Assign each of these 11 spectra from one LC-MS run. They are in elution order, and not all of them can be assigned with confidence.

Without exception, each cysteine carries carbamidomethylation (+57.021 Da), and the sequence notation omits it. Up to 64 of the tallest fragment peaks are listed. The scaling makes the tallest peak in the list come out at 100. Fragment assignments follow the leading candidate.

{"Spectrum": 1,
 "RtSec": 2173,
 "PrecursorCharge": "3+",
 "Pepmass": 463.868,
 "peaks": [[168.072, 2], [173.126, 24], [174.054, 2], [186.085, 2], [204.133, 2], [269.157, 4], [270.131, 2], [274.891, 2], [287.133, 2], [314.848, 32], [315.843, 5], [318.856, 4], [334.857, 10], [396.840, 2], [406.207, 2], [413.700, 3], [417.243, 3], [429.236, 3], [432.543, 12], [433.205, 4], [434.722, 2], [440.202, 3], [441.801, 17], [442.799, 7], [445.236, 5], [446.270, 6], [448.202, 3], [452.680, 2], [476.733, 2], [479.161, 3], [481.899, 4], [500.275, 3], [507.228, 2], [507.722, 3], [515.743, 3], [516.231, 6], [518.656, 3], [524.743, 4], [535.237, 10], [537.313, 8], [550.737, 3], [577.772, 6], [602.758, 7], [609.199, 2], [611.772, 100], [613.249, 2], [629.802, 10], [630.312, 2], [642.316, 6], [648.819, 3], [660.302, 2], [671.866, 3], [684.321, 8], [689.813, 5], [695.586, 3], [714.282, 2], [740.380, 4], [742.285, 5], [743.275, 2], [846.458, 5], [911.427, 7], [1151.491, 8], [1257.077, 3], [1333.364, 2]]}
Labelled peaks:
m/z 204.133: y2
m/z 448.202: y4
m/z 535.237: y5
m/z 613.249: b5
m/z 630.312: y6-H2O
m/z 742.285: b6
m/z 1151.491: y10
Rank 1: THNMEELSEN[Deamidated]GK (65%)
Measured neutral mass: 1388.582 Da

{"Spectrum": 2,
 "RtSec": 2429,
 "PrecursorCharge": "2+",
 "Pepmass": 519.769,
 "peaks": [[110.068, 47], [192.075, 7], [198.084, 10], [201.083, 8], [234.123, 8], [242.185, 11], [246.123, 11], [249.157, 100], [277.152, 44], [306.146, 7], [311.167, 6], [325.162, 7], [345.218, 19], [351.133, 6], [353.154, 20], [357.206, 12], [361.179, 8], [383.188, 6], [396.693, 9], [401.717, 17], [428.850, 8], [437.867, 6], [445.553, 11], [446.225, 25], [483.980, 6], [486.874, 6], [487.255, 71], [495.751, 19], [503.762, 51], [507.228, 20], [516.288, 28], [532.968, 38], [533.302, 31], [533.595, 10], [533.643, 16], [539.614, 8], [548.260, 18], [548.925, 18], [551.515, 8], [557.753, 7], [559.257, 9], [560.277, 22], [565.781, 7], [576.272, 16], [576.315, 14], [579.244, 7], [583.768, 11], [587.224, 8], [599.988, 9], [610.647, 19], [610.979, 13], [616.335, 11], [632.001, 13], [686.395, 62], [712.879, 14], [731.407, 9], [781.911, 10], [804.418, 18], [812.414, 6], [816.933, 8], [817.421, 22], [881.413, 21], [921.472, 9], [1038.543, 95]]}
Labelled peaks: -
Rank 1: unassigned
Measured neutral mass: 1037.523 Da

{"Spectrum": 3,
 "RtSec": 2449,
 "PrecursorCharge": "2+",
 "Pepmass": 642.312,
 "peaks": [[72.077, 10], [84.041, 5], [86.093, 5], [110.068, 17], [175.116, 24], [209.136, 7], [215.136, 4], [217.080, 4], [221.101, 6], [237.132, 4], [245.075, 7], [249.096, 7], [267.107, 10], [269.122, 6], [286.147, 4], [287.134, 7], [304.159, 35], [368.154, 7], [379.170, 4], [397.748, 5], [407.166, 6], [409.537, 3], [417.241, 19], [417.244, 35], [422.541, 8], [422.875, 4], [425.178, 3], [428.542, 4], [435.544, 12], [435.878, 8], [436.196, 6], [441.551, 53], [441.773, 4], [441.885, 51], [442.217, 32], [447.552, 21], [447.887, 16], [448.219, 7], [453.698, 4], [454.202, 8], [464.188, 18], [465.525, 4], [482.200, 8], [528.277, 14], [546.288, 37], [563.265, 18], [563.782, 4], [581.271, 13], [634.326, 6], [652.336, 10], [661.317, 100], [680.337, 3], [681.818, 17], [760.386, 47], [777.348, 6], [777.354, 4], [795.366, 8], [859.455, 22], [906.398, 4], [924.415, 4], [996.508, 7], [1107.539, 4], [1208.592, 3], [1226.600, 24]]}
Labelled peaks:
m/z 175.116: y1
m/z 217.080: internal-DE-CO
m/z 237.132: internal-HV
m/z 245.075: internal-DE
m/z 249.096: internal-EH-H2O
m/z 267.107: internal-EH
m/z 286.147: y2-H2O
m/z 287.134: y2-NH3
m/z 304.159: y2
m/z 368.154: internal-TEH
m/z 407.166: b4-H2O
m/z 417.244: y3
m/z 425.178: b4
m/z 528.277: y4-H2O
m/z 546.288: y4
m/z 661.317: y5
m/z 760.386: y6
m/z 859.455: y7
m/z 996.508: y8
m/z 1107.539: y9-H2O
m/z 1208.592: y10-H2O
m/z 1226.600: y10
Rank 1: GTEHVVDEIER (99%)
Measured neutral mass: 1282.609 Da; Termini: one end was not made by the enzyme

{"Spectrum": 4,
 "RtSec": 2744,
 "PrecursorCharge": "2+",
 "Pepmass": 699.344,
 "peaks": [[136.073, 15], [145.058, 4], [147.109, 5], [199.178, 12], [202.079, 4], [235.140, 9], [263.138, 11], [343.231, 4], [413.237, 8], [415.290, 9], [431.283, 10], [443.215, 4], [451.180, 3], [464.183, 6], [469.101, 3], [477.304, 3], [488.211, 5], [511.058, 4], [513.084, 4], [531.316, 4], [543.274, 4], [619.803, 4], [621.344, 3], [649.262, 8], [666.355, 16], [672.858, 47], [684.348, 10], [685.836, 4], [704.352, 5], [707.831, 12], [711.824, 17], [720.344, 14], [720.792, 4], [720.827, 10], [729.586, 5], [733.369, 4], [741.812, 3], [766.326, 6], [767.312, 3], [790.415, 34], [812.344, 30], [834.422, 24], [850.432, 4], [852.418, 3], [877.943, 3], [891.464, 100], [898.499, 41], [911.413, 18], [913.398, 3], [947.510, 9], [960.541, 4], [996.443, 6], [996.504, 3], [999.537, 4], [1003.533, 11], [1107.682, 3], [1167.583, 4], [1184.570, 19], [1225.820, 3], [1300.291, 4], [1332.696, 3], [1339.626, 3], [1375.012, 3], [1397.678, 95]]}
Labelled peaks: -
Rank 1: no reliable match
Measured neutral mass: 1396.673 Da

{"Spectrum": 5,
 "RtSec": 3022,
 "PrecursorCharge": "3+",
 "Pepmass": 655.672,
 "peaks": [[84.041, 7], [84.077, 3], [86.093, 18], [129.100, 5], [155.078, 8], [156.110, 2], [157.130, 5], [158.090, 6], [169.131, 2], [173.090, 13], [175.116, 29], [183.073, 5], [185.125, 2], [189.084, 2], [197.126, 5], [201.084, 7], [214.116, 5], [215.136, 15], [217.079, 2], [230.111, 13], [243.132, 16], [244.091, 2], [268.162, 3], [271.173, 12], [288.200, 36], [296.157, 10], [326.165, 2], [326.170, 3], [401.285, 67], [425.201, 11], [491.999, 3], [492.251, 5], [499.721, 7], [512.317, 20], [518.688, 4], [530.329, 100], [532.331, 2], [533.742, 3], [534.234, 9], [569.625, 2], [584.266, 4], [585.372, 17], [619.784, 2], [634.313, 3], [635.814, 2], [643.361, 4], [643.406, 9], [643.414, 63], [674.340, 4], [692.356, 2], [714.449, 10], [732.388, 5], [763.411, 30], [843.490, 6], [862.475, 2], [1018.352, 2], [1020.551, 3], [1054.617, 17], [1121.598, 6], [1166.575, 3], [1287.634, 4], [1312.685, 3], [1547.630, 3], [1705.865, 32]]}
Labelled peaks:
m/z 634.313: y11++
m/z 674.340: b12++
m/z 732.388: y6
m/z 1166.575: y10
m/z 1705.865: y15
Rank 1: MKPVELTDATFNDEVKK (60%)
Measured neutral mass: 1963.994 Da

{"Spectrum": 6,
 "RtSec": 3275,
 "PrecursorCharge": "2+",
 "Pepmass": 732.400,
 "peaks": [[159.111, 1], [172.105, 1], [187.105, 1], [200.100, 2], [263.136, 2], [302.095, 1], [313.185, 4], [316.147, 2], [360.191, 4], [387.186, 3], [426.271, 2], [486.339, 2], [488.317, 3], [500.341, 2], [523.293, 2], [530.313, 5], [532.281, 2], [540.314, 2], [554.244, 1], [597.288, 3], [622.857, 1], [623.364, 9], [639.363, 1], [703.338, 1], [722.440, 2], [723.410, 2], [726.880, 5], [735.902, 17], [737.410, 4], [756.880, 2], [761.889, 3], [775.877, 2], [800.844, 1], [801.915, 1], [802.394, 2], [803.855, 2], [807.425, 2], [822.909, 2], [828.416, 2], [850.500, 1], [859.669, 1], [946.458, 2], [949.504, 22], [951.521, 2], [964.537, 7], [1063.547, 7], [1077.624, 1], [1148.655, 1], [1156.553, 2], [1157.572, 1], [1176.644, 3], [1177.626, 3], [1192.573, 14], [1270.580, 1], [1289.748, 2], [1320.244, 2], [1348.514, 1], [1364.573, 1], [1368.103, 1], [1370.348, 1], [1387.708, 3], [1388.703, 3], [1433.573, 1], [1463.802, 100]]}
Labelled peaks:
m/z 159.111: a2
m/z 187.105: b2
m/z 316.147: b3
m/z 387.186: b4
m/z 530.313: y9-H2O++
m/z 597.288: b6-NH3
m/z 623.364: y5
m/z 639.363: y11++
m/z 722.440: y6
m/z 723.410: parent-H2O++
m/z 850.500: y7
m/z 964.537: y8
m/z 1077.624: y9
m/z 1148.655: y10
m/z 1463.802: parent
Rank 1: SVEAINQVPTHLR (85%)
Source protein: S-adenosylmethionine synthetase (CPM_0006, A0A1N5RYP3); Measured neutral mass: 1462.785 Da; Termini: one end was not made by the enzyme

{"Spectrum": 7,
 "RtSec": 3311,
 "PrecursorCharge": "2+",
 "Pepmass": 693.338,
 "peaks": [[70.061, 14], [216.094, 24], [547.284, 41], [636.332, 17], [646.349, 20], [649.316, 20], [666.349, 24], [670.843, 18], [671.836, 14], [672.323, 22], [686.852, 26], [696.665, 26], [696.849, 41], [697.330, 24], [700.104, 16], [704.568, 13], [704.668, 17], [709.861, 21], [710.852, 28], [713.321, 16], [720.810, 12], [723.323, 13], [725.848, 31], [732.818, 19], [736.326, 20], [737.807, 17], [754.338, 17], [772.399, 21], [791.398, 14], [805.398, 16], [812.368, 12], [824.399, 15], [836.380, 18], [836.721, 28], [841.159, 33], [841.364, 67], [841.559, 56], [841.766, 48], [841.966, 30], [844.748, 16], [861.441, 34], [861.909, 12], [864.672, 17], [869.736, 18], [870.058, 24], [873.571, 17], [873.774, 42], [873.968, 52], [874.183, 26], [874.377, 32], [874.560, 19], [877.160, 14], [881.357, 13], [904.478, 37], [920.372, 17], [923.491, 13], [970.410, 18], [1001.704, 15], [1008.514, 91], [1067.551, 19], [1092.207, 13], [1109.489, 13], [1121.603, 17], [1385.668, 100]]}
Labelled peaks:
m/z 723.323: y6
m/z 791.398: b7
m/z 904.478: b8
m/z 970.410: y8-NH3
m/z 1067.551: b9
Rank 1: VPTTYTQLYNDA (50%)
Measured neutral mass: 1384.661 Da

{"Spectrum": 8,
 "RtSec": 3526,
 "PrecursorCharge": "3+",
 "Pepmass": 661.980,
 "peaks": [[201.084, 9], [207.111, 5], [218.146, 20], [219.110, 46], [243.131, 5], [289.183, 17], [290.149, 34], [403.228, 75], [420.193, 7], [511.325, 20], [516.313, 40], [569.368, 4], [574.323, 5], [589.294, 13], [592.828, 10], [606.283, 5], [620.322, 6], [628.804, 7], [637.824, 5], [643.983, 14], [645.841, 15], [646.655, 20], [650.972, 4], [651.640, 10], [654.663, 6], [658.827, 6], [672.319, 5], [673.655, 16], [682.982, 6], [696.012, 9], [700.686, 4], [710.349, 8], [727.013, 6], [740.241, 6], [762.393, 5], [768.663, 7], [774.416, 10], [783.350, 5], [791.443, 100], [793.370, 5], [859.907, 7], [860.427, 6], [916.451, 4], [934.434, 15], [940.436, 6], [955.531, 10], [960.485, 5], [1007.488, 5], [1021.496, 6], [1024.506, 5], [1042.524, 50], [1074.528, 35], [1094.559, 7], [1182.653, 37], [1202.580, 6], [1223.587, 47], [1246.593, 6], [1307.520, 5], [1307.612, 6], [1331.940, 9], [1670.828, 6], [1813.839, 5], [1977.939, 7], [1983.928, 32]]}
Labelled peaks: -
Rank 1: not identified
Measured neutral mass: 1982.918 Da

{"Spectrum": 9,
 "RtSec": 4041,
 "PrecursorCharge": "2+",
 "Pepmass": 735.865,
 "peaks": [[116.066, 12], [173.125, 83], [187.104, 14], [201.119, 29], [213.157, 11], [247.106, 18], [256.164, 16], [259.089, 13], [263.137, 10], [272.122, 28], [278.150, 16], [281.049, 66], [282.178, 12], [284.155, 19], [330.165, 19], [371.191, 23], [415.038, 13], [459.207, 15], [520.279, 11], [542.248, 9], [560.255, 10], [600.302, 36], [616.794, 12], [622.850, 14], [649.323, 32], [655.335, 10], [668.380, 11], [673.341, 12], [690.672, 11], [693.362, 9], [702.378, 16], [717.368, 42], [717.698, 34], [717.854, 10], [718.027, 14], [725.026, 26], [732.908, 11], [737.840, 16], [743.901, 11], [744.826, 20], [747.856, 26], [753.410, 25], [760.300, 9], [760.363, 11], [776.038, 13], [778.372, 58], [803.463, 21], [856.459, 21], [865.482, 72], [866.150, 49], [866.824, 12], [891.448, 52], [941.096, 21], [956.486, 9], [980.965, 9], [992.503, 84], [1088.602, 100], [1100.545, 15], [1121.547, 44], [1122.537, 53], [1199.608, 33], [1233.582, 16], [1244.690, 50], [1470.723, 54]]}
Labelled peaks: -
Rank 1: unassigned
Measured neutral mass: 1469.715 Da

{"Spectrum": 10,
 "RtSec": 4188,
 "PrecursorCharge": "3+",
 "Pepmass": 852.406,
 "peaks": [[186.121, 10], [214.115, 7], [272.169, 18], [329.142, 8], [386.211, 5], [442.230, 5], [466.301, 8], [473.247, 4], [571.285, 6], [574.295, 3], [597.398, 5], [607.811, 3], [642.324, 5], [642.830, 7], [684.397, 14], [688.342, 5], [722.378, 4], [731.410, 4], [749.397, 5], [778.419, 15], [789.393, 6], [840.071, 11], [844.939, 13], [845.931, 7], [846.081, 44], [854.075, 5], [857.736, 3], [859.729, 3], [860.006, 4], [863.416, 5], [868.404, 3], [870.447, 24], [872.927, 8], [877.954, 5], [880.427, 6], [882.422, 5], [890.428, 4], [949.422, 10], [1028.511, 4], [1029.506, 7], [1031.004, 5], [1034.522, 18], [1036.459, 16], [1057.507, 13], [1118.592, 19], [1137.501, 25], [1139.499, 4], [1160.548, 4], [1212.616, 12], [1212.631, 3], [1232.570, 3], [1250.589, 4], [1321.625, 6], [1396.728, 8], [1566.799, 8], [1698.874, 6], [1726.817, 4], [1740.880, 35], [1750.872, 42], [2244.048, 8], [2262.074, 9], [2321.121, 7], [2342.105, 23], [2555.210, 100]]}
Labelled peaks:
m/z 186.121: a2
m/z 214.115: b2
m/z 272.169: y2
m/z 329.142: b3
m/z 386.211: y3
m/z 442.230: b4
m/z 473.247: y4
m/z 574.295: y5
m/z 688.342: y6
m/z 789.393: y7
m/z 949.422: y8
m/z 1036.459: y9
m/z 1057.507: y20++
m/z 1137.501: y10
m/z 1232.570: y11-H2O
m/z 1250.589: y11
m/z 1321.625: y12
m/z 2342.105: y22
m/z 2555.210: parent
Rank 1: NVDLTDGDVVIAAITSCTNTSNPR and a sodium ion in place of a proton (+21.982 Da), position not fixed by the fragments (90%)
Measured neutral mass: 2554.196 Da

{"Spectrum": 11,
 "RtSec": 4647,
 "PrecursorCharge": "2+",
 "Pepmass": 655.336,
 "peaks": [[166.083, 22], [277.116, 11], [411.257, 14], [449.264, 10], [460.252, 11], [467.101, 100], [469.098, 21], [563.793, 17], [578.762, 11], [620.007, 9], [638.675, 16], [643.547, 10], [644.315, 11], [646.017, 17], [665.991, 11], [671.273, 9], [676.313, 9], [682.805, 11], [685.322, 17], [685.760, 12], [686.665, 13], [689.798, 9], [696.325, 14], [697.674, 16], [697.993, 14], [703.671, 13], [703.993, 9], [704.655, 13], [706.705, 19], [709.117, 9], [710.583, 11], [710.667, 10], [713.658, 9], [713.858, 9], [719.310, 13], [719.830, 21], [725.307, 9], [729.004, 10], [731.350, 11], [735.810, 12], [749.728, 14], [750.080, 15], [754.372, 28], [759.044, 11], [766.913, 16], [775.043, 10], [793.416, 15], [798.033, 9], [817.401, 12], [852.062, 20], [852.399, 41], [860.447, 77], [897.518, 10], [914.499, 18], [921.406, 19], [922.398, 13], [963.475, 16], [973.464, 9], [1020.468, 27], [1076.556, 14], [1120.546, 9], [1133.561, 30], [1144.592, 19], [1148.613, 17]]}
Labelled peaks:
m/z 166.083: y1
m/z 277.116: y2-H2O
m/z 411.257: b4
m/z 914.499: b9
m/z 1144.592: b11
Rank 1: TPLVFGLGETEF (55%)
Measured neutral mass: 1308.657 Da

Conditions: Species of origin: Cuniculiplasma divulgatum. Cells bead-beaten in ammonium bicarbonate with protease inhibitors; RapiGest denaturation, DTT/iodoacetamide, overnight trypsin digestion; glycophosphorylase B standard spiked; nanoACQUITY UPLC with SYNAPT G2-Si label-free quantification. Conditions of this sample: strain: S5 (JCM 30642T); material: cells; medium: modified DSMZ medium 88. Protease: trypsin.